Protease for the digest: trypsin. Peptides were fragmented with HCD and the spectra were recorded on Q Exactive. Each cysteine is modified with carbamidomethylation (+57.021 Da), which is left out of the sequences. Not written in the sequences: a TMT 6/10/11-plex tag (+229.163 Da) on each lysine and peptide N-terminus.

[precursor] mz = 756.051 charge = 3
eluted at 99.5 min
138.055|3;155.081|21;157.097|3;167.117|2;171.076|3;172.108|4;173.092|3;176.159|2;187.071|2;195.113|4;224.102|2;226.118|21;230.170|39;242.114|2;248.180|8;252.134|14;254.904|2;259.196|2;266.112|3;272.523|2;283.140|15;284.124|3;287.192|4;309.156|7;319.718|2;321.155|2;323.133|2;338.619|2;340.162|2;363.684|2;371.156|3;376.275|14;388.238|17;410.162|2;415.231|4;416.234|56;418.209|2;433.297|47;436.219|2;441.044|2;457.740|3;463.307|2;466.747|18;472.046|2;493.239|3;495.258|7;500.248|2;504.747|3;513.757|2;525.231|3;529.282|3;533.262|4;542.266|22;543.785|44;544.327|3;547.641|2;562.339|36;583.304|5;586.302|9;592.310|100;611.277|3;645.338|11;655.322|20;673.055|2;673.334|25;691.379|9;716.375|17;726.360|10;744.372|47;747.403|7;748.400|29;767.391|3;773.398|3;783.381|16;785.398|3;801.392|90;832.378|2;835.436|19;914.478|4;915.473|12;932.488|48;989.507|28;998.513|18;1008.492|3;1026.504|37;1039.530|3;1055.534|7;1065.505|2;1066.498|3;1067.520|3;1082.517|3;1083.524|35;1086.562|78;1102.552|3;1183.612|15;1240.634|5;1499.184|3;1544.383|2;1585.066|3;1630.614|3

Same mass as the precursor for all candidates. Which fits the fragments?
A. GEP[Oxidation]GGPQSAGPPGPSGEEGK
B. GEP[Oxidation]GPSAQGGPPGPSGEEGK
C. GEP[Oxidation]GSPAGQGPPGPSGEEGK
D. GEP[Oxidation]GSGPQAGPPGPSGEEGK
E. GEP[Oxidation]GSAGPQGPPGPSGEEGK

GEP[Oxidation]GSAGPQGPPGPSGEEGK, labeled E. Matching the b and y ions to the spectrum gives 21 for A, 21 for B, 22 for C, 22 for D and 24 for E.

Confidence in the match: 0.90
Fragment assignments: 592.31: y10++ | 801.39: b7 | 1086.56: y9 | 416.23: b2 | 932.49: y7 | 433.30: y2 | 744.37: b6 | 543.79: y9++ | 230.17: tag ion | 1026.50: b9 | 562.34: y3 | 1083.52: b10 | 748.40: y5 | 989.51: y8 | 673.33: b5 | 155.08: internal GP | 226.12: internal PQ | 655.32: b5-H2O | 835.44: y6 | 466.75: y7++ | 998.51: a9 | 388.24: a2 | 716.38: a6 | 783.38: b7-H2O | 1183.61: y10 | 283.14: internal GPQ | 376.28: y1 | 252.13: internal GPP | 645.34: a5 | 726.36: b6-H2O | 586.30: b4 | 691.38: y4 | 495.26: y8++ | 1055.53: a10 | 309.16: internal GPPG | 1240.63: y11 | 583.30: y10-H2O++ | 914.48: y7-H2O | 287.19: b1 | 195.11: internal PP | 1008.49: b9-H2O | 1066.50: b10-NH3 | 525.23: internal PGPSGE | 544.33: y3-H2O | 773.40: a7 | 457.74: y7-H2O++ | 171.08: internal P[Oxidation]G | 371.16: internal PSGE | 529.28: b3 | 493.24: internal PPGPSG | 1065.51: b10-H2O | 187.07: internal GE | 340.16: internal GPQG | 242.11: internal GPS | 259.20: a1 | 436.22: internal PPGPS | 224.10: internal GPS-H2O | 167.12: internal PP-CO